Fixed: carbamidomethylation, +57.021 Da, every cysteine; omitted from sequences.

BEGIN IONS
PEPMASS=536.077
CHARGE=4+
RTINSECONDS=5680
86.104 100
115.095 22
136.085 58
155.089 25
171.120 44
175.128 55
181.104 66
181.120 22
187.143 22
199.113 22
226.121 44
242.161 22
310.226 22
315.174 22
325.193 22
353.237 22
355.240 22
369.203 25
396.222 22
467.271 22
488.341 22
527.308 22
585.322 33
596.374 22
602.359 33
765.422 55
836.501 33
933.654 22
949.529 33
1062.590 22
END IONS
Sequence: ATALGLAVAIPTLIAYNSLLR (confidence 60%) / something else (confidence 40%)
Assigned peaks: {"765.422": "y6", "226.121": "b3-18", "602.359": "y5", "949.529": "y8", "396.222": "b5-18"}

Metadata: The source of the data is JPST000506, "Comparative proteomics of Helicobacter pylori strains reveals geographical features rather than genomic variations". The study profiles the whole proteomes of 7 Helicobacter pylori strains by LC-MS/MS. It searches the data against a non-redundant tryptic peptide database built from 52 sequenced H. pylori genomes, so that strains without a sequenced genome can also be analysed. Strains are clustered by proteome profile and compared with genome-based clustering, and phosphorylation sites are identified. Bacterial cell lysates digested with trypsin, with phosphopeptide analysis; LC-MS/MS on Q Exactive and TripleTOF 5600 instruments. The sample was digested using trypsin.